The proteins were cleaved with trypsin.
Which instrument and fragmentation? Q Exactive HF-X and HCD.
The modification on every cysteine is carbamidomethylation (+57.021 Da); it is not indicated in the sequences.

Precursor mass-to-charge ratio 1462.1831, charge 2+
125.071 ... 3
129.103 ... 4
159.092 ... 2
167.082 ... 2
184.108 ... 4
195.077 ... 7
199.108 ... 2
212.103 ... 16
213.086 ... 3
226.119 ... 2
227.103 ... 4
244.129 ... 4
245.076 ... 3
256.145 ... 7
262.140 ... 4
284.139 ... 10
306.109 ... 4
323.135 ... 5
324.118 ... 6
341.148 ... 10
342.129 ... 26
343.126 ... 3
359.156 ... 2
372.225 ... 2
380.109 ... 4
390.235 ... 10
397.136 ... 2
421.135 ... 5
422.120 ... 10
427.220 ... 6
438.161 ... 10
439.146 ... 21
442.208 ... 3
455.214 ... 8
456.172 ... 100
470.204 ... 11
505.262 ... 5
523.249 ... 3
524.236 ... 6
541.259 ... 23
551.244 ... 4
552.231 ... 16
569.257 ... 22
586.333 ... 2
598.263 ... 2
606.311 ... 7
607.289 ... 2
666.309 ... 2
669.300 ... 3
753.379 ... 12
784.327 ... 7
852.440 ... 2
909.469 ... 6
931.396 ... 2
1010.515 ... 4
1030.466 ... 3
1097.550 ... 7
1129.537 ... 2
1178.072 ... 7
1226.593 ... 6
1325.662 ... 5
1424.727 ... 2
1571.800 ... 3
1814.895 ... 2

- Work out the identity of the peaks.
  129.103	y1-H2O
159.092	Imm-W
184.108	a2
195.077	b2-NH3
199.108	int. PE-CO
212.103	b2
227.103	int. PE
244.129	y2-H2O
245.076	int. ED
256.145	int. PW-CO
262.140	y2
284.139	int. PW
323.135	b3-H2O
324.118	b3-NH3
341.148	b3
342.129	int. PED
359.156	int. DKD
372.225	y3-H2O
390.235	y3
438.161	b4-H2O
439.146	b4-NH3
455.214	int. PEDI
456.172	b4
470.204	int. PWGE
505.262	y4
541.259	a5
551.244	b5-H2O
552.231	b5-NH3
569.257	b5
598.263	int. PWGEAG
606.311	y5
666.309	b6
753.379	y6
852.440	y7
909.469	y8
1010.515	y9
1097.550	y10
1129.537	y21 2+
1178.072	y22 2+
1226.593	y11
1325.662	y12
1424.727	y13
1571.800	y14
1814.895	y17

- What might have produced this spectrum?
  NPEDIPWGEAGADFVVESTGVFTDKDK
Est. probability: 99%